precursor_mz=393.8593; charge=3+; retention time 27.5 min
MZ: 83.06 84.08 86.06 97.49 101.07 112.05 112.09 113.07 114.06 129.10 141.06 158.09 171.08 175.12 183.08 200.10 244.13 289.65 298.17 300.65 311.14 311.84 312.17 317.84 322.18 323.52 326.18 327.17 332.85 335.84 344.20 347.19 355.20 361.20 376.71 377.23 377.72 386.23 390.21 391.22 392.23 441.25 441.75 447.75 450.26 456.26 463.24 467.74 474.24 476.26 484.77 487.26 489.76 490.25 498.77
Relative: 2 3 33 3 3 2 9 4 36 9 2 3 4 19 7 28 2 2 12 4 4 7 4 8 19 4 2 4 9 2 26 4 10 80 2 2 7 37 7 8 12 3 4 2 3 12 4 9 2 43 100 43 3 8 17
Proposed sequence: [+42.0106]-AS[+79.9663]QKRPSQR, secure, 99%
Chemical formula: C44H79N18O18P
Cleavages seen: 7 of 8
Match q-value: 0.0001
Neutral mass: 1178.556 Da
Ions assigned:
175.12 → y1
390.21 → y3
487.26 → y4
244.13 → y4++
322.18 → y5++
386.23 → y6++
450.26 → y7++
114.06 → b1
158.09 → y1-NH3
377.23 → y6-H2O++
377.72 → y6-NH3++
441.25 → y7-H2O++
441.75 → y7-NH3++
484.77 → y8-H3PO4++
183.08 → b2-H3PO4
311.14 → b3-H3PO4
298.17 → b5-H3PO4++
86.06 → a1
361.20 → precursor-H3PO4+++
84.08 → K-NH3 immonium
101.07 → Q immonium
112.09 → R-NH3 immonium

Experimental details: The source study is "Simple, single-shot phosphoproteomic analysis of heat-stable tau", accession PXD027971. The study's record names Macaca mulatta and Rattus norvegicus. Recorded for this sample: material: dorsolateral prefrontal cortex; time: 28.6 years of age; age group: aged; extract: heat-stable fraction, TiO2 phosphopeptide enrichment. The protease used was trypsin. Data acquired on Q Exactive.